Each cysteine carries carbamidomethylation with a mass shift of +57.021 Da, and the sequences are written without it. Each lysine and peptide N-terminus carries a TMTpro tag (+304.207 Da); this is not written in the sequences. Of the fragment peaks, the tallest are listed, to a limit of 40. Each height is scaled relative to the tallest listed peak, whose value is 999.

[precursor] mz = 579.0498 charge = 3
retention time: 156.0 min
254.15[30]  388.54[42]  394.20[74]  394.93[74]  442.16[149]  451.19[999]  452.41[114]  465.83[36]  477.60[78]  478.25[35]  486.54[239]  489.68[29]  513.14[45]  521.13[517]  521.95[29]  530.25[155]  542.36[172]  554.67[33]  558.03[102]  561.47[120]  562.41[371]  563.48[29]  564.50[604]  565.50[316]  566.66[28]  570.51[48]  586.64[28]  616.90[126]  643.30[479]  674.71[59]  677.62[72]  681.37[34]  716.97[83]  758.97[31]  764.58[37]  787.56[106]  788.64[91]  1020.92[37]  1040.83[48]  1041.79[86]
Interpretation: QGAIIIASLIK
Posterior probability: 99%
Other possibilities: none
Calculated monoisotopic mass: 1734.1264 Da | Share of listed intensity explained: 63% | Bond coverage: 7 of 10 | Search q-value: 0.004 | Protein's organism: Homo sapiens | Precursor neutral mass: 1734.128 Da
Labelled peaks:
m/z 442.16: b6-18^2+
m/z 451.19: b6^2+
m/z 477.60: b7-18^2+
m/z 486.54: b7^2+
m/z 521.13: b8-18^2+
m/z 530.25: b8^2+
m/z 561.47: b3
m/z 564.50: y2
m/z 586.64: b9^2+
m/z 643.30: b10^2+
m/z 677.62: y3
m/z 764.58: y4
m/z 787.56: b5
m/z 1040.83: b8-18

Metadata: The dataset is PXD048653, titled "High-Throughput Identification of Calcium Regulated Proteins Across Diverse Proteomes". Sample species: Homo sapiens. Sample conditions: strain: HEK293T; material: cell lysate, soluble fraction after heating; treatment: thermal gradient 42-62 °C (PISA). Digestion was done with trypsin. For these measurements the instrument was Orbitrap Eclipse and fragmentation was done by CID. Fragments were measured at unit resolution, so match them within 0.5 m/z.